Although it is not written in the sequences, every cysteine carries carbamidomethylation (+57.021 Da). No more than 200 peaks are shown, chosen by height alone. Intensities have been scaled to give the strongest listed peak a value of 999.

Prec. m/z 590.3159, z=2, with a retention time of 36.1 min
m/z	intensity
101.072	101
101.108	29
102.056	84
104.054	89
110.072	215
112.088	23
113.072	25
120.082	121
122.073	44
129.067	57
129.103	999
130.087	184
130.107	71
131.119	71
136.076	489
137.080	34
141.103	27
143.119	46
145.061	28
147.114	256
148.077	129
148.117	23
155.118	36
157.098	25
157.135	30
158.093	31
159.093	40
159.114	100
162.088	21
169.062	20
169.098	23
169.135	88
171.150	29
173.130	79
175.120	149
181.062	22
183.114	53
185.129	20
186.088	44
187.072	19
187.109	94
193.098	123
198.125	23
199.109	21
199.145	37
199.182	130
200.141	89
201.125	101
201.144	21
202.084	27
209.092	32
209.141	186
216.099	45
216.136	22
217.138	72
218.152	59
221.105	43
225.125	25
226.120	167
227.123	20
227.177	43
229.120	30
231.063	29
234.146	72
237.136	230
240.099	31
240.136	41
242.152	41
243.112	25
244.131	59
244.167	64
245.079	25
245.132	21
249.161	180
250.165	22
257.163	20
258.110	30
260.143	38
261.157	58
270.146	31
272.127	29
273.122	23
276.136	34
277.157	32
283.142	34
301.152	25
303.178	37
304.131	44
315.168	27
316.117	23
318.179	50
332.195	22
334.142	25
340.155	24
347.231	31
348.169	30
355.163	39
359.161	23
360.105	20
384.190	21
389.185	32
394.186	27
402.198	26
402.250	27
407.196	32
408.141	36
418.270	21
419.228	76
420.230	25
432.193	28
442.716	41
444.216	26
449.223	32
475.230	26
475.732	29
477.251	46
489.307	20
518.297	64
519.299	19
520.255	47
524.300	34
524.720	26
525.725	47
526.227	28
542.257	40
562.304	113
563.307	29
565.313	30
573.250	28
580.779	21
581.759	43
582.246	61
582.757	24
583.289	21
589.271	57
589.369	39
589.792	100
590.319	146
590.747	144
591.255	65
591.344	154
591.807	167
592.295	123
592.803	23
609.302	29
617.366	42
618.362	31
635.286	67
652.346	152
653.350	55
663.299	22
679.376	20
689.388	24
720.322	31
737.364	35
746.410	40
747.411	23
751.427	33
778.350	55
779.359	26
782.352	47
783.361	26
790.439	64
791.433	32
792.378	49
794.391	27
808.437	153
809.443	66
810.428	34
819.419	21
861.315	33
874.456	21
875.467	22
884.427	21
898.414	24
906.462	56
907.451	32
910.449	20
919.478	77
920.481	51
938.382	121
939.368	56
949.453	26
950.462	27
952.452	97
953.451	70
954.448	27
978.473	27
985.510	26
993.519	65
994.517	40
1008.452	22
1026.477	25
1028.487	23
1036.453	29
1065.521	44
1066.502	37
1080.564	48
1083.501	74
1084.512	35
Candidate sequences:
#1 VSGQGVSYVGAR (probable, 90%)
Mods: none
Molecular formula: C50H82N16O17
Matched intensity: 18%
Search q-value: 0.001
Precursor neutral mass: 1178.617 Da
Ion assignments: {"101.072": "immonium Q", "112.088": "immonium R-NH3", "136.076": "immonium Y", "137.080": "immonium Y M+1", "158.093": "y1-NH3", "159.114": "a2", "169.098": "b2-H2O", "175.120": "y1", "187.109": "b2", "216.136": "a3", "226.120": "b3-H2O", "227.123": "b3-H2O M+1", "243.112": "int GQG", "244.131": "b3", "245.132": "b3 M+1", "273.122": "int SGQ", "303.178": "y3", "355.163": "b4-NH3", "402.250": "y4", "407.196": "int GVSY", "565.313": "y5", "652.346": "y6", "653.350": "y6 M+1", "808.437": "y8", "809.443": "y8 M+1", "993.519": "y10", "994.517": "y10 M+1"}
Apparently also in the isolation window: MKETAEAALSK, 2+, precursor 589.81. Ions: y1 147.114, y2 234.146, b2 260.143, y3 347.231, b3 389.185, y4 418.270, y5 489.307, y7 689.388, y8 790.439, y9 919.478

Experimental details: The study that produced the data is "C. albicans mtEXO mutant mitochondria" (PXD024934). The sample under study is from Candida albicans. The sample: material: isolated mitochondria; extract: FASP trypsin digest. Proteins were cut into peptides with trypsin. The mass spectrometer used was LTQ Orbitrap Elite, with HCD as the fragmentation method.